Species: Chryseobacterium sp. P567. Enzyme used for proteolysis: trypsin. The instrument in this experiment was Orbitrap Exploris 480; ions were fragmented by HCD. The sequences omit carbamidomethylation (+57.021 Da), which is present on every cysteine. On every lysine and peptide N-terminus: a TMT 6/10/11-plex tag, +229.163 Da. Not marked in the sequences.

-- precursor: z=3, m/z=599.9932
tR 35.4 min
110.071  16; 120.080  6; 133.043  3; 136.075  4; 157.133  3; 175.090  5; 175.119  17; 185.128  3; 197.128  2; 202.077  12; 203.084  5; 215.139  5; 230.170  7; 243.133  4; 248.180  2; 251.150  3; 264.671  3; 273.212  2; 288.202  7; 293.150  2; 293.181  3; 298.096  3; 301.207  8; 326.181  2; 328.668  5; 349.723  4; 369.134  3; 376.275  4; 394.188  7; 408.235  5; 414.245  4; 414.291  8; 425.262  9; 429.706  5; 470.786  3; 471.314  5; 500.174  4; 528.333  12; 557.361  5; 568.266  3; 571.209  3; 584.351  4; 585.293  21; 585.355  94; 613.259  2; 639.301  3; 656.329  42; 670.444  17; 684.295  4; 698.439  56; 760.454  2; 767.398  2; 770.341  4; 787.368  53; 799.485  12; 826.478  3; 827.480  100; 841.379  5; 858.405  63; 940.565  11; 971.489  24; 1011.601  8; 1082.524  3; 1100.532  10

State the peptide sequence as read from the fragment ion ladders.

The precursor's neutral mass is 1796.958 Da, given m/z 599.9932 and charge 3+.

From the C-terminus, the y series, with water plus one proton (19.018) as its origin:
y1 175.119: +156.101 = R
y2 288.202: +113.083 = L/I
y3 425.262: +137.060 = H
y4 585.293: +160.031 = C(+57.02)
y5 656.329: +71.036 = A
y6 787.368: +131.039 = M
y7 858.405: +71.037 = A
y8 971.489: +113.084 = L/I
y9 1100.532: +129.043 = E
How far from the last y ion to MH+? 697.43 = an unresolved gap

Beginning at a proton (1.007), read the b ions from the N-terminus:
b1 301.207: +300.200 = A with the terminal +229.16
b2 414.291: +113.084 = L/I
b3 471.314: +57.023 = G
b4 528.333: +57.019 = G
b5 585.355: +57.022 = G
b6 698.439: +113.084 = L/I
b7 827.480: +129.041 = E
b8 940.565: +113.085 = L/I
b9 1011.601: +71.036 = A

The spectrum is assigned to ALGGGLELAMACHIR, calculated mass 1796.959 Da. Telling L from I takes more than these masses.

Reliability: secure, 99%
Explained peaks:
y(1) 175.119
y(2) 288.202
y(3) 425.262
y(4) 585.293
y(4)^2 293.150
y(5) 656.329
y(5)^2 328.668
y(6) 787.368
y(6)^2 394.188
y(7) 858.405
y(7)^2 429.706
y(8) 971.489
y(9) 1100.532
b(1) 301.207
b(2) 414.291
b(3) 471.314
b(4) 528.333
b(5) 585.355
b(6) 698.439
b(7) 827.480
b(8) 940.565
b(9) 1011.601
y(3)-NH3 408.235
y(4)-NH3 568.266
y(5)-NH3 639.301
y(6)-NH3 770.341
y(7)-NH3 841.379
y(9)-H2O 1082.524
a(1) 273.212
a(5) 557.361
a(6) 670.444
a(7) 799.485
internal LA-CO 157.133
internal AM-CO 175.090
internal LA 185.128
internal AM 203.084
internal LE-CO 215.139
internal LE 243.133
internal HI 251.150
internal CH 298.096
internal ACH 369.134
internal MACH 500.174
imm(H) 110.071
imm(C(cam)) 133.043
cleaved tag 230.170